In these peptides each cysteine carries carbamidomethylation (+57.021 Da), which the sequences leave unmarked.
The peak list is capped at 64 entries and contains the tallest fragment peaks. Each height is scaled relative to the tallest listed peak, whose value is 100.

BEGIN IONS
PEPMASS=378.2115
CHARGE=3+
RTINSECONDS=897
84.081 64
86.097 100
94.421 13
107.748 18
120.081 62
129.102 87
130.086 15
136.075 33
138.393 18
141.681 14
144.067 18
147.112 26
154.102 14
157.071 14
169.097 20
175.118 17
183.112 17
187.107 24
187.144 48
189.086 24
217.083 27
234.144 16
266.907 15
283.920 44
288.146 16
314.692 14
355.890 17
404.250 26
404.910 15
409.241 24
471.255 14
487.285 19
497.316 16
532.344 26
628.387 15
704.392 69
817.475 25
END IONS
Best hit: VDTLGDKGLSK (confident)
Molecular formula: C48H85N13O18; Precursor mass error: -0.8 ppm; Explained intensity: 48%; Bonds covered: 6 of 10; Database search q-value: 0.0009; Protein match: Pathogenesis associated protein Cap20 (ASPBRDRAFT_44872, A0A1L9UG54); Position in protein: 82-92; Organism: Aspergillus brasiliensis; Neutral mass: 1131.613 Da
Identified fragments: 84.081 [imm K-NH3], 86.097 [imm L/I], 129.102 [y1-H2O], 130.086 [y1-NH3], 147.112 [y1], 187.107 [a2], 234.144 [y2], 404.250 [y4], 409.241 [y8²⁺], 532.344 [y5], 704.392 [y7], 817.475 [y8]

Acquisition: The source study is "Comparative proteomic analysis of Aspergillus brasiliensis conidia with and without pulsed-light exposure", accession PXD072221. Species: Aspergillus brasiliensis CBS 101740. The digesting enzyme was trypsin. Tandem mass spectra were obtained on Q Exactive HF.